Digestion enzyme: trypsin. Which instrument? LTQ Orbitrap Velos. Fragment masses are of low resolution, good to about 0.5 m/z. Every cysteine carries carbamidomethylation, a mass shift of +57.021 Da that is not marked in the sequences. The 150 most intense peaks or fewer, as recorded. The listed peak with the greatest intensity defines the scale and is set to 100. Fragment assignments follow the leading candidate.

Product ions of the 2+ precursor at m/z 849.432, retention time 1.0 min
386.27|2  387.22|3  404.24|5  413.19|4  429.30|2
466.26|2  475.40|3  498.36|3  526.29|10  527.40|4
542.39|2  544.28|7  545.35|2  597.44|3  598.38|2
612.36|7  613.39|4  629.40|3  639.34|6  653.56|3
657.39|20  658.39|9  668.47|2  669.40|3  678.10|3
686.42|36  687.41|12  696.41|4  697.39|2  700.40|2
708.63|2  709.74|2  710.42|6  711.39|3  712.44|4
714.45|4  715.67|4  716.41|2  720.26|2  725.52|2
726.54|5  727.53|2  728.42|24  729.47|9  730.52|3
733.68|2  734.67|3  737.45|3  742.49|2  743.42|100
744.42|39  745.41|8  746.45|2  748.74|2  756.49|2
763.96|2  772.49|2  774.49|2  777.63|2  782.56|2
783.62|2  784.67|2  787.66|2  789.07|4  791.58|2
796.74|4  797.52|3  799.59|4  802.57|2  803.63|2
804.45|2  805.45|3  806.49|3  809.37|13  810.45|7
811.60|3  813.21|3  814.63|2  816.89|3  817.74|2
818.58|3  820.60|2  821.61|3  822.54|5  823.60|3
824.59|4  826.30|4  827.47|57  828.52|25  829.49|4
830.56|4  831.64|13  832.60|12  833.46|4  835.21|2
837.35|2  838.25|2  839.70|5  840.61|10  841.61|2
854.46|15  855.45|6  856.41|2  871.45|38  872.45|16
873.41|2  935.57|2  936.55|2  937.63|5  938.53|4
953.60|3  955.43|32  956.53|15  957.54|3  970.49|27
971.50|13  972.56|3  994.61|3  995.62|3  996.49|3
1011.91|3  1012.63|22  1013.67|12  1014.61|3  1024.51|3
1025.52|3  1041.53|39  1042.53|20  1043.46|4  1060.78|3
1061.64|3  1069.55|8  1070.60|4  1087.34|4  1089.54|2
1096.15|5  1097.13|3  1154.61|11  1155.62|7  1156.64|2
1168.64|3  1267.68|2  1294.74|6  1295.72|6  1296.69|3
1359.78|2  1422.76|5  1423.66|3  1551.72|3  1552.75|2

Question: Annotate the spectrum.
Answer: 404.24 y3 +QEK, 475.40 y4 +A, 686.42 y6 +PN, 743.42 y7 +G, 871.45 y8 +Q, 970.49 y9 +V, 1041.53 y10 +A, 1154.61 y11 +I, 1267.68 y12 +L, 544.28 b5, 657.39 b6 +I, 728.42 b7 +A, 827.47 b8 +V, 955.43 b9 +Q, 1012.63 b10 +G, 1294.74 b13 +PNA, 1422.76 b14 +Q, 1551.72 b15 +E, 386.27 y3-H2O, 387.22 y3-NH3, 854.46 y8-NH3, 1024.51 y10-NH3, 413.19 b4-H2O, 526.29 b5-H2O, 639.34 b6-H2O, 710.42 b7-H2O, 809.37 b8-H2O, 994.61 b10-H2O, 995.62 b10-NH3, 629.40 a6, 700.40 a7, 840.61 precursor-H2O(2+), 527.40 b5-H2O 13C, 545.35 b5 13C, 658.39 b6 13C, 687.41 y6 13C, 711.39 b7-H2O 13C, 729.47 b7 13C, 744.42 y7 13C, 810.45 b8-H2O 13C, 828.52 b8 13C, 855.45 y8-NH3 13C, 872.45 y8 13C, 956.53 b9 13C, 971.50 y9 13C, 1013.67 b10 13C, 1042.53 y10 13C, 1155.62 y11 13C, 1295.72 b13 13C, 1423.66 b14 13C, 1552.75 b15 13C

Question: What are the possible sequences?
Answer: DDLSLIAVQGPNAQEK
Match confidence: confident

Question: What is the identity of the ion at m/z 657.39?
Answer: The signal at m/z 657.39 is annotated b6: the first 6 residues (DDLSLI), charge 1+.

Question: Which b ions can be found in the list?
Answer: b5, b6, b7, b8, b9, b10, b13, b14 and b15.

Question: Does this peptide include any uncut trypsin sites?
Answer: None present.